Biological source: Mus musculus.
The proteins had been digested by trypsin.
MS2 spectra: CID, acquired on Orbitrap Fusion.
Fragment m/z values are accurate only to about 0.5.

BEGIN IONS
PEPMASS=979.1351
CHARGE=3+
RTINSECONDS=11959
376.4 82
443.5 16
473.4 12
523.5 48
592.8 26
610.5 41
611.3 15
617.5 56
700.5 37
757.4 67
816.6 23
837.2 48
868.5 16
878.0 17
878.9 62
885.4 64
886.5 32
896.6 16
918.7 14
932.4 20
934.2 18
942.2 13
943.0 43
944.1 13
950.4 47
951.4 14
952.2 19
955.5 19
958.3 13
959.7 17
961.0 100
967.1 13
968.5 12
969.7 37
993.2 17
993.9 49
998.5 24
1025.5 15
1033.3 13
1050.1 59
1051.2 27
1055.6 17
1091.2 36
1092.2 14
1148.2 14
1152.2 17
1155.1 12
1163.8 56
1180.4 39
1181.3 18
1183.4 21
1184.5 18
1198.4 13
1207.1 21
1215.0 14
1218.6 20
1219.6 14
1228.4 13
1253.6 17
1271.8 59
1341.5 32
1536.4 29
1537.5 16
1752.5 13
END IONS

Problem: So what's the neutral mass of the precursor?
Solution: With 1.00728 as the proton mass, (m/z − 1.00728) × 3 = 2934.383 Da.

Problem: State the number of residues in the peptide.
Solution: Residue count: 23.

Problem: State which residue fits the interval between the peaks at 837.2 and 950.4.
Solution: Taking the difference yields 113.2, in agreement with leucine or isoleucine (L/I), residue mass 113.1.

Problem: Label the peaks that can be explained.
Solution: [(376.4, "y1"), (523.5, "y2"), (610.5, "y3"), (757.4, "y4"), (885.4, "y5"), (443.5, "y5 2+"), (998.5, "y6"), (592.8, "y7 2+"), (700.5, "y9 2+"), (878.9, "y12 2+"), (943.0, "y13 2+"), (993.9, "y14 2+"), (1050.1, "y15 2+"), (1152.2, "y17 2+"), (1253.6, "y19 2+"), (837.2, "b8"), (950.4, "b9"), (1180.4, "b11"), (969.7, "b17 2+"), (1163.8, "b20 2+"), (1207.1, "b21 2+"), (868.5, "y5-NH3"), (934.2, "y13-H2O 2+"), (932.4, "b9-H2O"), (1271.8, "b22-H2O 2+"), (611.3, "y3 iso1"), (886.5, "y5 iso1"), (951.4, "b9 iso1"), (1181.3, "b11 iso1")]

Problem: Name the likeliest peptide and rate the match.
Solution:
1. IDSDSDGFLTENELSQWIQM[+15.9949]SFK[+229.1629] - secure, 99%